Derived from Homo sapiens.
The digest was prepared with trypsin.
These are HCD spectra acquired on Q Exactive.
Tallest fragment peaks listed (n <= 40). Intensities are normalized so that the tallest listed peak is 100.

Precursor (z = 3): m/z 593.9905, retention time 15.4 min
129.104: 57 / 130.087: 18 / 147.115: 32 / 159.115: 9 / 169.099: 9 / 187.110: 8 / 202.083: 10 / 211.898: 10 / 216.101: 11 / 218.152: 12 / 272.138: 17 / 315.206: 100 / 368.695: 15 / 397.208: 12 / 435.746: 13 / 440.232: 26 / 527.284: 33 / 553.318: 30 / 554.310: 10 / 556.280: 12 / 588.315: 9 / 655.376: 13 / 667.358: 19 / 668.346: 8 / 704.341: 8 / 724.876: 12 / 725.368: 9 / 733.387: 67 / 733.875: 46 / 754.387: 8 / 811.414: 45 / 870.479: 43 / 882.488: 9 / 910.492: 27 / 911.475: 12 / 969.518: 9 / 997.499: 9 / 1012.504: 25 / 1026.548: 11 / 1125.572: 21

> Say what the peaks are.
[(129.104, "y_1-18"), (130.087, "y_1-17"), (147.115, "y_1"), (159.115, "internal VS-28"), (169.099, "internal PA"), (187.110, "internal VS"), (202.083, "internal NS"), (216.101, "internal SQ"), (218.152, "y_2"), (272.138, "b_2"), (315.206, "y_3"), (368.695, "b_7-18(2+)"), (397.208, "b_8-18(2+)"), (435.746, "y_8(2+)"), (440.232, "b_4"), (527.284, "y_5"), (553.318, "b_5"), (588.315, "p-17(3+)"), (655.376, "y_6"), (667.358, "b_6"), (724.876, "b_14-17(2+)"), (733.387, "b_14(2+)"), (754.387, "b_7"), (811.414, "b_8"), (870.479, "y_8"), (882.488, "a_9"), (910.492, "b_9"), (969.518, "y_9"), (997.499, "b_10"), (1026.548, "y_10"), (1125.572, "b_11")]

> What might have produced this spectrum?
- RDPALNSGVSQKPDPAK	firm

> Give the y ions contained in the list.
y1, y2, y3, y5, y6, y8, y9 and y10.